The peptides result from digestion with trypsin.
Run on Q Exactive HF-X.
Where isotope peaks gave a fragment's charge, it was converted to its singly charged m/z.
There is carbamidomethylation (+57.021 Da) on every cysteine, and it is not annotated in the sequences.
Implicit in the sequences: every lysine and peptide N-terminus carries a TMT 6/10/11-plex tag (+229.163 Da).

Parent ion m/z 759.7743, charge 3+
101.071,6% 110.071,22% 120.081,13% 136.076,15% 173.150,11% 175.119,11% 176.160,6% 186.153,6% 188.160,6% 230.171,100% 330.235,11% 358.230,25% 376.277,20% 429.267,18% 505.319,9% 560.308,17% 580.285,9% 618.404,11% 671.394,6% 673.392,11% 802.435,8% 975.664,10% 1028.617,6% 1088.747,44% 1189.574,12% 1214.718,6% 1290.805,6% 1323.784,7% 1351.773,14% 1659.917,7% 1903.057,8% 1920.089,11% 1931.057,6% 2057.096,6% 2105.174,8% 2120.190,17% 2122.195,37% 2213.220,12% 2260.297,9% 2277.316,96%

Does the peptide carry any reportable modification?
None.

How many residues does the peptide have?
Length: 14 residues.

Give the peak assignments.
[(376.277, "y_1"), (505.319, "y_2"), (618.404, "y_3"), (975.664, "y_4"), (1088.747, "y_5"), (1290.805, "y_7"), (1920.089, "y_13"), (358.230, "b_1"), (429.267, "b_2"), (560.308, "b_3"), (673.392, "b_4"), (802.435, "b_5"), (1189.574, "b_9"), (1659.917, "b_11"), (1903.057, "y_13-NH3"), (330.235, "a_1"), (2277.316, "parent"), (101.071, "imm. Q"), (230.171, "intact tag")]

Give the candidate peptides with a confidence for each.
QAMLENASDIKLEK
Chance of being right: 99%
Alternative assignments: none found

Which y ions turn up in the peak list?
y1, y2, y3, y4, y5, y7 and y13.

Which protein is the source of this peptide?
ATP-binding cassette sub-family F member 1 (ABCF1, Q8NE71), residues 295 to 308.

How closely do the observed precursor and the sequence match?
The calculated m/z is 759.7746, so the error is -0.3 ppm.